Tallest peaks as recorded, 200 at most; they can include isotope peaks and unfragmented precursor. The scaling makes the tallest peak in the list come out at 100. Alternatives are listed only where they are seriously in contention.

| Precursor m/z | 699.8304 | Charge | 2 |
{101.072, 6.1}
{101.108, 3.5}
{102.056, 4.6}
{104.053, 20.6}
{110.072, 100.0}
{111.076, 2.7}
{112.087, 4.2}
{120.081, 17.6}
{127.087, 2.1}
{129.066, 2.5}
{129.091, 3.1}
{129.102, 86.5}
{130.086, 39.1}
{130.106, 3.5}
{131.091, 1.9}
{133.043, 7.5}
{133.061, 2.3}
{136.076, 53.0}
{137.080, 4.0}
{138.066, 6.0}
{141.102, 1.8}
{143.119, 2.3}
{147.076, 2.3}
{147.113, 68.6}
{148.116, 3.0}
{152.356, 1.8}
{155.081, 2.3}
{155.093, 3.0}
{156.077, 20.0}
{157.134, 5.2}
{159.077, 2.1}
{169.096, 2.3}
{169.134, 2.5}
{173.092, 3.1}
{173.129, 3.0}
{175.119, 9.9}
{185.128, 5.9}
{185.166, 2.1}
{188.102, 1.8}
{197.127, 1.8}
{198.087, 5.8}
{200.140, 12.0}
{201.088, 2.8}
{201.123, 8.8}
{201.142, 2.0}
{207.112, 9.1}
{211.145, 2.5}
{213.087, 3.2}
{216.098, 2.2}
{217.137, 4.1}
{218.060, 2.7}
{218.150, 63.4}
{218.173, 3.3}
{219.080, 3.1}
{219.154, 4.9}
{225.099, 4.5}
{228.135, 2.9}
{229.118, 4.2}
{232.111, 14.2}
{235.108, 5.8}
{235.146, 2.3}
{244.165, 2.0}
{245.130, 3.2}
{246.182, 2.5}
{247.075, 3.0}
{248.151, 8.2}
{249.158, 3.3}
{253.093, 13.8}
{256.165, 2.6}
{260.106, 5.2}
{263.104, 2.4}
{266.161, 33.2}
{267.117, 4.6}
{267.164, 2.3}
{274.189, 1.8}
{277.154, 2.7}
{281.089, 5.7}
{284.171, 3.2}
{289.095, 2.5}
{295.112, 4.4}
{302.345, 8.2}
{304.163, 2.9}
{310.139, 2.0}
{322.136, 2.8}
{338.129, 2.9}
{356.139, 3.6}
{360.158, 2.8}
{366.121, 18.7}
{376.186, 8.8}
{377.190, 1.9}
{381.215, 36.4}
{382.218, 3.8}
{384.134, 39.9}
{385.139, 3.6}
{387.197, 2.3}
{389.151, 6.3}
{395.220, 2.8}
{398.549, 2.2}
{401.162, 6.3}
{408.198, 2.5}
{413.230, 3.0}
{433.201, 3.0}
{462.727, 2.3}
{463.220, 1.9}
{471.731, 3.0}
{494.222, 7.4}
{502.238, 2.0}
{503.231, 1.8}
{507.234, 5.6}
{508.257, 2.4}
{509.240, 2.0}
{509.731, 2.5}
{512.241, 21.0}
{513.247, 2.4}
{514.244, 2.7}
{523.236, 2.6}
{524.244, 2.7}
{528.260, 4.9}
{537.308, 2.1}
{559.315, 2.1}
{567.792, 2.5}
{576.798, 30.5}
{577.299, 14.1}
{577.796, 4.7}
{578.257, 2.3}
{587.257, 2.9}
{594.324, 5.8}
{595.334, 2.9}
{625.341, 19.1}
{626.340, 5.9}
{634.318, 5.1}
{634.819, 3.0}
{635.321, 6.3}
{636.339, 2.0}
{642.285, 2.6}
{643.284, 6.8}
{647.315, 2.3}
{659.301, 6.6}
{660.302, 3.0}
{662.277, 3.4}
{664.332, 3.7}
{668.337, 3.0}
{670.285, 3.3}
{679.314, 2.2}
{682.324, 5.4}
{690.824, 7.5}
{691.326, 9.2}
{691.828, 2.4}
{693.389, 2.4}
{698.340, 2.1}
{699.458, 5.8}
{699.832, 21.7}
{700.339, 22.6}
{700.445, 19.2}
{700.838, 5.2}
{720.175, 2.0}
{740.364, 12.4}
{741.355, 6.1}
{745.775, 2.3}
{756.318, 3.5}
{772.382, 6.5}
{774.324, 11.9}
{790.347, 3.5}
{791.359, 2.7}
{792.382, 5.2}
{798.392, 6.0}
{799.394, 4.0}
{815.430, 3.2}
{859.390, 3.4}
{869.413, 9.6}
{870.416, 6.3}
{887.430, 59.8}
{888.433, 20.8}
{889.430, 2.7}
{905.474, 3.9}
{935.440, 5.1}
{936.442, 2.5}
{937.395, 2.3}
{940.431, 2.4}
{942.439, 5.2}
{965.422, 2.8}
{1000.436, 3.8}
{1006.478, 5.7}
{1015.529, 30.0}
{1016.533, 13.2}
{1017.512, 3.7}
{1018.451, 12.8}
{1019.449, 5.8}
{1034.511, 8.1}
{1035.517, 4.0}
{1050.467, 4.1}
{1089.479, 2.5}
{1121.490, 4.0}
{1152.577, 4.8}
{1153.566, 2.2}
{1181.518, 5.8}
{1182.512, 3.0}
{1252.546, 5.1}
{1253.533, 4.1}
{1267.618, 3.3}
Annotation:
- 110.072: imm. H
- 129.102: y1-H2O+
- 147.113: y1+
- 218.150: y2+
- 887.430: y7+
- 136.076: imm. Y
- 384.134: b3+
- 130.086: y1-NH3+
- 381.215: y3+
- 266.161: HK internal
- 576.798: y9++
- 1015.529: y8+
- 700.339: p++ isotope
- 699.832: p++
- 888.433: y7+ isotope
- 104.053: imm. M
- 625.341: y5+
- 366.121: b3-H2O+
- 120.081: imm. F
- 577.299: y9++ isotope
- 253.093: DH internal
- 1016.533: y8+ isotope
- 1018.451: b8+
- 740.364: y6+
- 200.140: y2-H2O+
- 774.324: b6+
- 691.326: p-NH3++
- 207.112: YA-CO internal
- 376.186: FDL internal
- 201.123: y2-NH3+
- 690.824: p-H2O++
- 494.222: b4-H2O+
- 659.301: b5+
- 626.340: y5+ isotope
- 1019.449: b8+ isotope
- 1181.518: b9+
- 235.108: YA internal
- 700.838: p++ 2nd isotope
- 1252.546: b10+
- 634.318: y10++
- 219.154: y2+ isotope
- 528.260: DHKF internal
- 1152.577: y9+
- 577.796: y9++ 2nd isotope
- 267.117: MY-CO internal
- 225.099: DH-CO internal
- 295.112: MY internal
- 229.118: DL internal
- 217.137: LM-CO internal
- 137.080: imm. Y isotope
- 1000.436: b8-H2O+
- 382.218: y3+ isotope
- 356.139: a3+
- 385.139: b3+ isotope
- 756.318: b6-H2O+
- 130.106: y1-H2O+ isotope
- 101.108: imm. K
- 1267.618: y10+
- 245.130: LM internal
- 219.080: a2+
- 413.230: HKF internal
- 247.075: b2+
- 660.302: b5+ isotope
- 634.819: y10++ isotope
- 148.116: y1+ isotope
- 1182.512: b9+ isotope
- 360.158: DLM internal
- 111.076: imm. H isotope
- 889.430: y7+ 2nd isotope
- 509.731: b8++
- 408.198: LMY internal
- 567.792: y9-H2O++
- 263.104: FD internal
- 691.828: p-NH3++ isotope
- 267.164: HK internal isotope
- 201.142: y2-H2O+ isotope
- 377.190: FDL internal isotope
- 131.091: y1-NH3+ isotope
Putative peptide: MDHKFDLMYAK (99%)
Modified residues: none
Molecular formula: C63H95N15O17S2
Monoisotopic mass: 1397.6472 Da
Precursor mass error: -0.7 ppm
Matched intensity: 69%
Bond coverage: 9 of 10
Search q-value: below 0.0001
Source protein: Tubulin alpha chain (QR46_0176, A0A132P0L0)
Position in protein: 398-408
Neutral mass: 1397.646 Da
Order not shown by the fragments: L7-M8

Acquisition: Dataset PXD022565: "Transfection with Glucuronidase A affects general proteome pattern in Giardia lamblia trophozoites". The material is from Giardia duodenalis assemblage B. Sample details: strain: WBC6; material: trophozoites; genotype: wild type (untransfected); medium: modified TYI-S-33. Enzyme used for proteolysis: trypsin. Acquisition: HCD on Q Exactive HF.